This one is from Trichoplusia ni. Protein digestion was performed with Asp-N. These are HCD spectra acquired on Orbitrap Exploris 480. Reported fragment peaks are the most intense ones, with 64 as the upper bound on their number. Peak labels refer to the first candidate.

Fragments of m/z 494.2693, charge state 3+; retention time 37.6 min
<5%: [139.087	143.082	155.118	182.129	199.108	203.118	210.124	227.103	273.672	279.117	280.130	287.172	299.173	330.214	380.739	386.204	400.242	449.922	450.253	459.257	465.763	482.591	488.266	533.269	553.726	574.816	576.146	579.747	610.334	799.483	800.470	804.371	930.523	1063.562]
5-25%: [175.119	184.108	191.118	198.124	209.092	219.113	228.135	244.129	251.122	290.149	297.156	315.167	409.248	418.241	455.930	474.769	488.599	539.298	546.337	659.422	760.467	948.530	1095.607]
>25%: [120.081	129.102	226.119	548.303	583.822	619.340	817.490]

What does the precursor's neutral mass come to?
M = (m/z − 1.00728) × 3 = 1479.786 Da.

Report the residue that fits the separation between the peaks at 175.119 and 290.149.
Here the gap is 115.030, a match for aspartate (D) with its residue mass of 115.027.

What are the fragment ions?
175.119 is y1 | 290.149 is y2 | 418.241 is y3 | 546.337 is y4 | 273.672 is y4(2+) | 659.422 is y5 | 330.214 is y5(2+) | 760.467 is y6 | 380.739 is y6(2+) | 817.490 is y7 | 409.248 is y7(2+) | 948.530 is y8 | 474.769 is y8(2+) | 1095.607 is y9 | 548.303 is y9(2+) | 583.822 is y10(2+) | 619.340 is y11(2+) | 455.930 is y12(3+) | 244.129 is b2 | 315.167 is b3 | 386.204 is b4 | 533.269 is b5 | 1063.562 is b10 | 799.483 is y7-H2O | 800.470 is y7-NH3 | 400.242 is y7-H2O(2+) | 930.523 is y8-H2O | 465.763 is y8-H2O(2+) | 539.298 is y9-H2O(2+) | 574.816 is y10-H2O(2+) | 610.334 is y11-H2O(2+) | 226.119 is b2-H2O | 227.103 is b2-NH3 | 297.156 is b3-H2O | 804.371 is b8-H2O | 287.172 is a3 | 488.266 is precursor-H2O(3+) | 488.599 is precursor-NH3(3+) | 143.082 is internal AA | 191.118 is internal AF-CO | 219.113 is internal AF | 251.122 is internal FM-CO | 279.117 is internal FM | 120.081 is immonium F

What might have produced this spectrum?
1. DKAAFMGTLKKDR (0.99)